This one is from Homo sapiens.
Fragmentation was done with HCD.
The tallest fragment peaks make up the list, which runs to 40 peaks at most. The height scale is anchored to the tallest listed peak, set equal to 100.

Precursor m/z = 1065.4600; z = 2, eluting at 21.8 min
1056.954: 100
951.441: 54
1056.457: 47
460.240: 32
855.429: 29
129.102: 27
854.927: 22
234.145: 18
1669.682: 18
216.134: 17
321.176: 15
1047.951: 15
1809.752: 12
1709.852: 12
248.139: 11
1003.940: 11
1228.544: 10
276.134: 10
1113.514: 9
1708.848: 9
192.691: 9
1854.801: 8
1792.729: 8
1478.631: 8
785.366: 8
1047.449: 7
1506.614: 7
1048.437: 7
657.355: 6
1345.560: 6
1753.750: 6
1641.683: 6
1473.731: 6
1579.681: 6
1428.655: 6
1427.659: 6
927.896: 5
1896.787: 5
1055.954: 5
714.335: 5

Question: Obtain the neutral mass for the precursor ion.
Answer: The value is 2128.905 Da, the product of (m/z − 1.00728) and 2.

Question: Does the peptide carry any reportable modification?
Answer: Yes, record deamidation on N9.

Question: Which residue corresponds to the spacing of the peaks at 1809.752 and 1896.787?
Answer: Observed 87.035, residue mass 87.032, matched to serine (S).

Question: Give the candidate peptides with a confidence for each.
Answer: QFTSSTSYN(deam)RGDSTFESKS
ID confidence: high
Other possibilities: n/a

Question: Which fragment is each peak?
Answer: 234.145 [y2]; 321.176 [y3]; 785.366 [y7]; 1113.514 [y10]; 1228.544 [y11]; 1478.631 [y13]; 1579.681 [y14]; 1753.750 [y16]; 1854.801 [y17]; 927.896 [y17^2]; 276.134 [b2]; 1345.560 [b12]; 1809.752 [b16]; 1896.787 [b17]; 216.134 [y2-18]; 1792.729 [b16-17]; 1003.940 [b18-18^2]; 248.139 [a2]; 1056.457 [p-18^2]; 1056.954 [p-17^2]